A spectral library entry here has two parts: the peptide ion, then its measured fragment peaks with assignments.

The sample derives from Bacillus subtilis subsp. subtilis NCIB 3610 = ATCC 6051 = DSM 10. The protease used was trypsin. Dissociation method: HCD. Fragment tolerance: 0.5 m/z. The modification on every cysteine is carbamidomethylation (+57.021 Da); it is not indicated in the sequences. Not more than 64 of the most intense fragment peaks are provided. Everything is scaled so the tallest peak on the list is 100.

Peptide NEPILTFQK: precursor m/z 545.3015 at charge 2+
[201.1,12]
[203.0,4]
[211.1,14]
[213.1,5]
[215.1,5]
[216.2,43] a(2)
[217.2,4]
[226.1,30] b(2)-H2O
[227.1,6]
[229.2,5]
[240.1,4]
[244.2,27] b(2)
[257.2,5] y(2)-H2O
[258.1,7] y(2)-NH3
[275.2,7] y(2)
[276.2,6]
[282.2,4]
[288.2,4]
[303.2,4]
[307.2,4]
[313.1,4] a(3)
[324.2,9] b(3)-NH3
[341.2,5] b(3)
[347.2,9]
[377.1,4]
[387.1,6]
[407.1,5]
[415.1,5]
[422.1,13] y(3)
[423.8,49] y(7)^2
[425.1,6]
[459.2,8]
[460.3,6]
[500.3,6]
[517.2,6]
[523.2,22] y(4)
[524.2,5] y(4) isotope
[527.1,8]
[528.3,7]
[536.6,4]
[554.2,5]
[559.4,6]
[572.2,6]
[636.3,40] y(5)
[637.3,9] y(5) isotope
[682.7,5]
[688.2,9]
[697.0,5]
[700.2,5]
[730.2,6]
[743.2,6]
[749.3,12] y(6)
[750.4,6] y(6) isotope
[759.4,12]
[760.6,8]
[761.3,6]
[828.4,5] y(7)-H2O
[845.7,5]
[846.5,100] y(7)
[847.6,29] y(7) isotope
[861.3,4]
[862.3,4]
[890.4,4]
[985.4,7]
Conf.: 99%